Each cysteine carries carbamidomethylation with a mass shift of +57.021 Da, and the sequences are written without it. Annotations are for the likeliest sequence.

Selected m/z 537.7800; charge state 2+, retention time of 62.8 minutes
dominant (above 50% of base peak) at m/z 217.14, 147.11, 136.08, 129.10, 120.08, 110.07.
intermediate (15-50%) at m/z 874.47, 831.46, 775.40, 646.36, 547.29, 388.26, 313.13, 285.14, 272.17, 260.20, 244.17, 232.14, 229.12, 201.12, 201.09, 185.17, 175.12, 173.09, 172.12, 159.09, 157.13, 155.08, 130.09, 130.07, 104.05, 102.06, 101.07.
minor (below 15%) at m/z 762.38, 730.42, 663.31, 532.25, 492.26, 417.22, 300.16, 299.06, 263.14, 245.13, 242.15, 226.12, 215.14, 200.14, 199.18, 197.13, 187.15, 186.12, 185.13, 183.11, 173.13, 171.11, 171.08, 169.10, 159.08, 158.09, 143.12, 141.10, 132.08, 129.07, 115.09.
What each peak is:
102.06  E immonium
158.09  y1-NH3
173.09  a2
175.12  y1
201.09  b2
232.14  y2
300.16  b3
547.29  y5
646.36  y6
775.40  y7
874.47  y8
Peptide call: AEVEVTVDGR
Conf.: near certain
Chemical formula: C44H75N13O18; Calculated mass: 1073.5353 Da; Bond coverage: 6 of 9; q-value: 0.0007; Protein match: NADH-ubiquinone oxidoreductase 78 kDa subunit, mitochondrial (CAALFM_CR10140WA, A0A1D8PU51); Position in protein: 24-33; Taxon: Candida albicans; Measured neutral mass: 1073.545 Da; Residues whose order the peaks leave open: A1-E2, T6-D8

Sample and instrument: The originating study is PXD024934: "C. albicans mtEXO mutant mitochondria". Sample source (organism): Candida albicans. Recorded for this sample: material: isolated mitochondria; extract: FASP trypsin digest. Proteins were proteolysed with trypsin. Fragmentation was carried out by HCD, with LTQ Orbitrap Elite as the instrument.